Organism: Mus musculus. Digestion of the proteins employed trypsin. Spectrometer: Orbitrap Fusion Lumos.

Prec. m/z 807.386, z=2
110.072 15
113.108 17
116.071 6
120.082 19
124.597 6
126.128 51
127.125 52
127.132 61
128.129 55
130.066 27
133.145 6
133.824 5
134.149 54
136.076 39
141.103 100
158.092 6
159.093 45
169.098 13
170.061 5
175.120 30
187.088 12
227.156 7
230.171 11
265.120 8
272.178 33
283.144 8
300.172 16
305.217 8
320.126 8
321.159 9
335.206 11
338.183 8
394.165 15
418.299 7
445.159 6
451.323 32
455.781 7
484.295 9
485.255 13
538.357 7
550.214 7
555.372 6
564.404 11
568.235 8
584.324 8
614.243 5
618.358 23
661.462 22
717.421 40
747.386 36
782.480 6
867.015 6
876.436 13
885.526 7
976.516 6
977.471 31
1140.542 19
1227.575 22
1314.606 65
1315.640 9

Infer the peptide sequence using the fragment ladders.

Neutral precursor mass: 1612.757 Da, from m/z 807.386 at charge 2+.

y ions, from the C-terminus, starting at water plus a proton (19.018):
y1 175.120: +156.102 = R
y2 338.183: +163.063 = Y
y3 485.255: +147.072 = F
y4 584.324: +99.069 = V
y5 747.386: +163.062 = Y
y6 876.436: +129.050 = E
y7 977.471: +101.035 = T
y8 1140.542: +163.071 = Y
y9 1227.575: +87.033 = S
y10 1314.606: +87.031 = S
Whole peptide (MH+) minus the last y ion: 299.16 = a gap consistent with L/I + W

From these steps alone: <gap 299.16>SSYTEYVFYR.

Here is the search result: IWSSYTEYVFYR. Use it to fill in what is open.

299.16: IW, 299.163 by calculation
The peptide's calculated mass is 1612.756 Da.

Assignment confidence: 0.98
Annotation:
120.082	immonium F
136.076	immonium Y
158.092	y_1-NH3
159.093	immonium W
175.120	y_1
272.178	a_2
300.172	b_2
321.159	y_2-NH3
338.183	y_2
394.165	internal YTE
485.255	y_3
584.324	y_4
747.386	y_5
876.436	y_6
977.471	y_7
1140.542	y_8
1227.575	y_9
1314.606	y_10